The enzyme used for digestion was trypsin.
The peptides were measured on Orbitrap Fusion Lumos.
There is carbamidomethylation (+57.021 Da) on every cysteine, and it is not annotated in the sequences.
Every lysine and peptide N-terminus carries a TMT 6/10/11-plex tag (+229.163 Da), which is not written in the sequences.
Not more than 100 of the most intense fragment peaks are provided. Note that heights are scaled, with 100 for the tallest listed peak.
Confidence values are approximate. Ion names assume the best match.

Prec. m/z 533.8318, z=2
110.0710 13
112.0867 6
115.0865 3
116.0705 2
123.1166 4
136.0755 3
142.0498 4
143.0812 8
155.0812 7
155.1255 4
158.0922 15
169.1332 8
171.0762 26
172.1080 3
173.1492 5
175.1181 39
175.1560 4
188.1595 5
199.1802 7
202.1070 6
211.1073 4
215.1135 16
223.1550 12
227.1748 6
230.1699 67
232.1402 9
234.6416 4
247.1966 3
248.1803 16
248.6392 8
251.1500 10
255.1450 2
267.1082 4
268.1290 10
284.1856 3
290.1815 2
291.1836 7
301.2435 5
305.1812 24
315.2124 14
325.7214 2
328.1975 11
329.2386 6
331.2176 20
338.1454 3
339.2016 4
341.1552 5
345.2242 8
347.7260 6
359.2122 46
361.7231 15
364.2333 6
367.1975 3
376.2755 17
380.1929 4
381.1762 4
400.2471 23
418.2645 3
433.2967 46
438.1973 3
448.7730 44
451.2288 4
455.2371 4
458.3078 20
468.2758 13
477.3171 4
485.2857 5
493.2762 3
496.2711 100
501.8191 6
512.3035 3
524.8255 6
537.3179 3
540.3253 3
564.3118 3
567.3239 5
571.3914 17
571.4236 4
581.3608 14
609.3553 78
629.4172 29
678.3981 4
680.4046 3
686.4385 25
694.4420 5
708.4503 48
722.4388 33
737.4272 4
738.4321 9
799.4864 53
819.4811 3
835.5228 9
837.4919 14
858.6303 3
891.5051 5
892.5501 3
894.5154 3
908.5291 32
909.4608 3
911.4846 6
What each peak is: 175.1181 -> y1 +R, 232.1402 -> y2 +G, 345.2242 -> y3 +L, 458.3078 -> y4 +L, 571.3914 -> y5 +I, 708.4503 -> y6 +H, 359.2122 -> b1 +E, 496.2711 -> b2 +H, 609.3553 -> b3 +I, 722.4388 -> b4 +L, 361.7231 -> b4^2+, 835.5228 -> b5 +L, 418.2645 -> b5^2+, 892.5501 -> b6 +G, 158.0922 -> y1-NH3, 215.1135 -> y2-NH3, 328.1975 -> y3-NH3, 331.2176 -> a1, 468.2758 -> a2, 581.3608 -> a3, 694.4420 -> a4, 524.8255 -> p-H2O^2+, 199.1802 -> int. IL-CO, 223.1550 -> int. HI-CO, 227.1748 -> int. IL, 251.1500 -> int. HI, 364.2333 -> int. HIL, 477.3171 -> int. HILL, 110.0710 -> immonium H, 112.0867 -> immonium R-NH3, 230.1699 -> whole tag
Proposed peptide: EHILLGR 99%
Modified residues: only the fixed ones
Chemical formula: C45[13C]4H84N13[15N]O12
Monoisotopic mass: 1065.6498 Da
Precursor mass error: -0.7 ppm
Explained intensity: 52%
Backbone bonds with an ion: 6 of 6
Measured neutral mass: 1065.649 Da